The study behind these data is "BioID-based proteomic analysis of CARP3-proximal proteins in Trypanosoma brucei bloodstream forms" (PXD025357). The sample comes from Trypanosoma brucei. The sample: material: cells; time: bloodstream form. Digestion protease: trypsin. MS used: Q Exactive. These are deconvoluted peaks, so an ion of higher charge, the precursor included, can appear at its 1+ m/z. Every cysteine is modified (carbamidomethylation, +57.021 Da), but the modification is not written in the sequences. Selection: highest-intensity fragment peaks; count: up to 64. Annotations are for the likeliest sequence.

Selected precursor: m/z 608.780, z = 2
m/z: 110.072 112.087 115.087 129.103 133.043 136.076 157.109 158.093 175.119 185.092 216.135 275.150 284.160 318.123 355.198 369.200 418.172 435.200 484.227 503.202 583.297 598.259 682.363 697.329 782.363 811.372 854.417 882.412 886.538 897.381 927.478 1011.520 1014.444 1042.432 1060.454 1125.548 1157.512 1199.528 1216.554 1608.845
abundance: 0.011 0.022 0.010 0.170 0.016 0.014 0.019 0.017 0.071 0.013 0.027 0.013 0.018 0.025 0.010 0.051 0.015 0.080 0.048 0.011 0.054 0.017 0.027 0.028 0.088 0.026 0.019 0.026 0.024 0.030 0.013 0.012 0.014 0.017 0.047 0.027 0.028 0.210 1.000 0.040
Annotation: y1 +R = 175.119, y6 = 782.363, y7 +D = 897.381, y8 +Y = 1060.454, b3 +RYD = 435.200, b4 +Y = 598.259, b5 +V = 697.329, b6 +N = 811.372, b7 +A = 882.412, b8 +C = 1042.432, y1-H2O = 157.109, y1-NH3 = 158.093, y2-NH3 = 318.123, y4-NH3 = 503.202, b3-NH3 = 418.172, a7 = 854.417, a8 = 1014.444, parent = 1216.554, immonium R-NH3 = 112.087, immonium C(cam) = 133.043, immonium Y = 136.076
Proposed peptide: RYDYVNACR
Certainty: confident, 99%
Explained intensity: 67% | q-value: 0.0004 | Source protein: Sarcoplasmic reticulum glycoprotein, putative (Tb04.1H19.730, Q584E9) | Position in protein: 172-180 | Organism: Trypanosoma brucei